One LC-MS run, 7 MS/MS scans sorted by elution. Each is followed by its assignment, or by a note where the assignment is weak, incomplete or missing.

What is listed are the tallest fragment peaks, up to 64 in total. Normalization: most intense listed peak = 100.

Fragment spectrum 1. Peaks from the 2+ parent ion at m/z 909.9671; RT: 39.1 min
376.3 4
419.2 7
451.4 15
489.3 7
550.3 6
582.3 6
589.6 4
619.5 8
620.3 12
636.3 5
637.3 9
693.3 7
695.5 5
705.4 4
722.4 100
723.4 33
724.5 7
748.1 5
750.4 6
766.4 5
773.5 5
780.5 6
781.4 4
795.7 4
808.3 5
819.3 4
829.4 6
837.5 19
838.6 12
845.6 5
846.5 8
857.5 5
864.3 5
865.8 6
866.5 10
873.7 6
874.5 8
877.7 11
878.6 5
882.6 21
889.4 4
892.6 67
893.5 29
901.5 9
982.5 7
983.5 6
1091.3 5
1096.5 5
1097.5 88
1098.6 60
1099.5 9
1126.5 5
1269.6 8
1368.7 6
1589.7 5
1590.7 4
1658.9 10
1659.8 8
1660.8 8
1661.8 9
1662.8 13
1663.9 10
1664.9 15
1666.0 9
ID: [TMTpro]-NMGDPYGSGGQK[TMTpro], near certain
Annotated peaks:
722.4: b4
1097.5: y8
1098.6: y8 M+1
723.4: b4 M+1
837.5: y6
451.4: y1
838.6: y6 M+1
1269.6: y10
982.5: b6
419.2: b1
693.3: y4
550.3: b2
1368.7: b11
780.5: y5
1126.5: b8
636.3: y3
819.3: b5
705.4: b4-NH3

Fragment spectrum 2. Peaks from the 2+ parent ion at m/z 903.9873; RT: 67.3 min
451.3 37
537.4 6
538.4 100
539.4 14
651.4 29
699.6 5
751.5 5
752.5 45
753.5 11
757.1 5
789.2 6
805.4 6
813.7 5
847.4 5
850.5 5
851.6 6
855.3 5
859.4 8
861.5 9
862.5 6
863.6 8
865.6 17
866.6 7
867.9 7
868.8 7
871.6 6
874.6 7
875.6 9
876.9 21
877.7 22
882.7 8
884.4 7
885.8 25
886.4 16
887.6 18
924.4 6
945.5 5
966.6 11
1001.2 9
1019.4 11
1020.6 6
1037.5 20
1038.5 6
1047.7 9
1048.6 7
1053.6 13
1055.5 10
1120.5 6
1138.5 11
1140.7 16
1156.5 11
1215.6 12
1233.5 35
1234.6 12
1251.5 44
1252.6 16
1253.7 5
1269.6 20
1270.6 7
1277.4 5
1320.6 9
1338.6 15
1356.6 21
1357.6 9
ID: DSTYSLSSTLTLSK[TMTpro], near certain
Annotated peaks:
538.4: y2
752.5: y4
1251.5: b12-H2O
451.3: y1
651.4: y3
1356.6: b13
1269.6: b12
1037.5: b10-H2O
865.6: y5
1140.7: y8
1252.6: b12-H2O M+1
1338.6: b13-H2O
539.4: y2 M+1
1053.6: y7
1156.5: b11
966.6: y6
1138.5: b11-H2O
753.5: y4 M+1
1055.5: b10
1357.6: b13 M+1
866.6: y5 M+1
1270.6: b12 M+1
1038.5: b10-H2O M+1
924.4: b9-H2O

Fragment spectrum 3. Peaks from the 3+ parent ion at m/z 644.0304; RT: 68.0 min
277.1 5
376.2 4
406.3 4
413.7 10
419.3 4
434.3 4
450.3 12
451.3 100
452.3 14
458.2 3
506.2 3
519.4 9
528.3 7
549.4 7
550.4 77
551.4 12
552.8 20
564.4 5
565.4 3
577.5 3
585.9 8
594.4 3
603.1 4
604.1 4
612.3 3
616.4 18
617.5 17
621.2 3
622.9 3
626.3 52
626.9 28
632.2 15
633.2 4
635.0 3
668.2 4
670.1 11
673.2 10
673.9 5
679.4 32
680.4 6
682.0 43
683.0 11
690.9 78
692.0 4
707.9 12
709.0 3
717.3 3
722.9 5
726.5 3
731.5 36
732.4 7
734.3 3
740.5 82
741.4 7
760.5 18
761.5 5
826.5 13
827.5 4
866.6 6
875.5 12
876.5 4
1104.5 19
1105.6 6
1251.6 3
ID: [TMTpro]-TLQLDNN[Deamidated]FEVK[TMTpro], toss-up; else [TMTpro]-TLQLDN[Deamidated]NFEVK[TMTpro], toss-up
Annotated peaks under the best match:
451.3: y1
740.5: b10++
690.9: b9++
550.4: y2
626.3: b8++
682.0: b9-H2O++
731.5: b10-H2O++
679.4: y3
552.8: b7++
1104.5: b7
760.5: b4
452.3: y1 M+1
826.5: y4
875.5: b5
551.4: y2 M+1
413.7: y4++
519.4: b2
585.9: y7++
528.3: y6++
680.4: y3 M+1
1105.6: b7 M+1
761.5: b4 M+1
434.3: y1-NH3
406.3: b1
876.5: b5 M+1
827.5: y4 M+1
1251.6: b8

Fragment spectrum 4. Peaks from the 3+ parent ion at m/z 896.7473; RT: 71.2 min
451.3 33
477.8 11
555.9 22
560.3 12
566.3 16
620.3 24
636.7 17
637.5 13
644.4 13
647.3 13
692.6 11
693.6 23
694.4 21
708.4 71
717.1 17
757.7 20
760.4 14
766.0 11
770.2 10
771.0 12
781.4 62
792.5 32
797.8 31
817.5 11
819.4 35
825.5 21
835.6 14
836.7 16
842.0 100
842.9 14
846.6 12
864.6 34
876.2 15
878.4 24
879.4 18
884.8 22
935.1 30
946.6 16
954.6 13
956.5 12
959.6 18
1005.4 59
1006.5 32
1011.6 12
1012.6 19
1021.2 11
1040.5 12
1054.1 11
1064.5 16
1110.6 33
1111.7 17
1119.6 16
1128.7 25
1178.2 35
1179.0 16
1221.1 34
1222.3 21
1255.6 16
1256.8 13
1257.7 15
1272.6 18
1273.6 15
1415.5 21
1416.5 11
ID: [TMTpro]-EWPYC[Carbamidomethyl]SQC[Carbamidomethyl]PAVWN[Deamidated]GSGAVSAR selected as M+1, likely
Annotated peaks:
842.0: b11++
1005.4: y10
819.4: y9
1178.2: b18++
1006.5: y10 M+1
792.5: b10++
935.1: b12++
1128.7: b17++
620.3: b2
1415.5: b8
1272.6: y13
717.1: y14++ or b3
636.7: y13++
1255.6: b7
1064.5: b15++
1273.6: y13 M+1
647.3: y7
560.3: y6
1040.5: b5
1416.5: b8 M+1
1021.2: b14++

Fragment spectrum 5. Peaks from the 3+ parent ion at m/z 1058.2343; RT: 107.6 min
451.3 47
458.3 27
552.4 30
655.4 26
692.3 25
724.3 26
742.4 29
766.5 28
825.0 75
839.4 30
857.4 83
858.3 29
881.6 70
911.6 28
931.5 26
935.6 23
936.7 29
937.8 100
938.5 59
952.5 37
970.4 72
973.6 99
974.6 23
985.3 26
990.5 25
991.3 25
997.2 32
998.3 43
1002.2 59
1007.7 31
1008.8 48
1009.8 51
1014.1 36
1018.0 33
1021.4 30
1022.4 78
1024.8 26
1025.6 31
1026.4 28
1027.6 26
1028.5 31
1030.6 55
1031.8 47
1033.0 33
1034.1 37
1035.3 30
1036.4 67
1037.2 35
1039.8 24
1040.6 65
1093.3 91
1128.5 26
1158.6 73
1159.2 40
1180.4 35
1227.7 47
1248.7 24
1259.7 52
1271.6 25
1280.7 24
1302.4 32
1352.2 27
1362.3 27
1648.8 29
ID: [TMTpro]-AQDIEAGDGTTSVVIIAGSLLDSCTK[TMTpro], very likely
Annotated peaks:
937.8: b16++
973.6: b17++
857.4: y5
825.0: b14++
1158.6: b21++
970.4: y6
881.6: b15++
1002.2: b18++
1259.7: b23++
1227.7: y9
451.3: y1
1302.4: b24-H2O++
552.4: y2
839.4: y5-H2O
858.3: y5 M+1
1648.8: b14
742.4: y4
766.5: b13-H2O++
724.3: y4-H2O
655.4: y3
1280.7: y10-H2O

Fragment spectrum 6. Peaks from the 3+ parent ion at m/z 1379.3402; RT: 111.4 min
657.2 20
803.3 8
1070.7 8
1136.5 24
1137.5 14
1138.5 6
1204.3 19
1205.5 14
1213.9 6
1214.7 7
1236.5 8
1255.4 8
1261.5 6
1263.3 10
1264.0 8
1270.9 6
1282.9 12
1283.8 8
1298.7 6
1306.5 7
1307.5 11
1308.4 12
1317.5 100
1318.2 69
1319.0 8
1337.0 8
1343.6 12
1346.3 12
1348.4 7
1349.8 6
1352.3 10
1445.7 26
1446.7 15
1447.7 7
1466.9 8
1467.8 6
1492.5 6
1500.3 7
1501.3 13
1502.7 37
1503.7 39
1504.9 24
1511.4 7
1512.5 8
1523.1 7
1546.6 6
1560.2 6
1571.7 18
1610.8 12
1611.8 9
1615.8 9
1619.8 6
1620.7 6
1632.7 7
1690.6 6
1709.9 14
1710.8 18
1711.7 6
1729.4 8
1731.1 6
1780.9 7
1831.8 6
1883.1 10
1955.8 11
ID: [TMTpro]-LNVDSNEQGSYVVAM[Oxidation]ETFTNLGPIVDMC[Carbamidomethyl]VVDLER selected as M+1, very likely
Annotated peaks:
1317.5: b21++
1503.7: y13 M+1
1502.7: y13
1445.7: y12
1136.5: y9
1710.8: b13 M+1
1446.7: y12 M+1
1137.5: y9 M+1
1709.9: b13
1610.8: b12
1263.3: y22++
1611.8: b12 M+1
1615.8: y14
1070.7: b17-H2O++
1500.3: b25++
1780.9: b14
1261.5: b9

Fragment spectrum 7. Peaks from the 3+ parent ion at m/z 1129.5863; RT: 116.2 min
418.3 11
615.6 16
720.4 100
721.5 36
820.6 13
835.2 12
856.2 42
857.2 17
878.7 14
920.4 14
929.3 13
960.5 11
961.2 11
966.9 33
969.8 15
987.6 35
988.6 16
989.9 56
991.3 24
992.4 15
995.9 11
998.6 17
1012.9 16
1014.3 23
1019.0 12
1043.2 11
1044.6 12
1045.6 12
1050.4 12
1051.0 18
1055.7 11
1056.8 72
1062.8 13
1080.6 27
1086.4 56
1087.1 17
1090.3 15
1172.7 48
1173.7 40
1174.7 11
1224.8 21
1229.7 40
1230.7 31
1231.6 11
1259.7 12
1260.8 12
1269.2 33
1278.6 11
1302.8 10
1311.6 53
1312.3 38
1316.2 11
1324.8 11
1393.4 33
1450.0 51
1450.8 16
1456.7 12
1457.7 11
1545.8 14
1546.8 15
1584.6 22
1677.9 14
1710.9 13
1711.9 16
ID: [TMTpro]-LGGGMPGLGQGPPTDAPAVDTAEQVYISSLAL, toss-up
Annotated peaks:
720.4: b5
989.9: b19++
1311.6: b25++
1172.7: b10
856.2: b16++
1229.7: b11
1173.7: b10 M+1
721.5: b5 M+1
987.6: b8
1230.7: b11 M+1
988.6: b8 M+1
1711.9: b16 M+1
1710.9: b16
820.6: b15++
1044.6: b9
418.3: b1

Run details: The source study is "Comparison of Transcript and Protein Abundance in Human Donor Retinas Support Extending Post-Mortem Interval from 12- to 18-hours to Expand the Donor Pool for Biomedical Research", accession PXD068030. Origin (species): Homo sapiens. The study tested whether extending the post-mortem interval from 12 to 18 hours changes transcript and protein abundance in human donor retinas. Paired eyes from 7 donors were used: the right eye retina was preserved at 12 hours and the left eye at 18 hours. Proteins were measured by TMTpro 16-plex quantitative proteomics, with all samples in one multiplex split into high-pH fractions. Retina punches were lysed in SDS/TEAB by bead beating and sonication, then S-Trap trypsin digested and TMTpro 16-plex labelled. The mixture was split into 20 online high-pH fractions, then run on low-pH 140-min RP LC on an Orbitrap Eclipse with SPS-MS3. Sample details: material: retina (macular punch inferior to fovea); mixed in multiplex: post-mortem interval 12 h and 18 h, 7 donors; fraction: high pH fraction 26% acetonitrile. Protein cleavage by trypsin. The spectra come from Orbitrap Eclipse, and fragmentation was by CID. Fragments were measured at unit resolution, so match them within 0.5 m/z.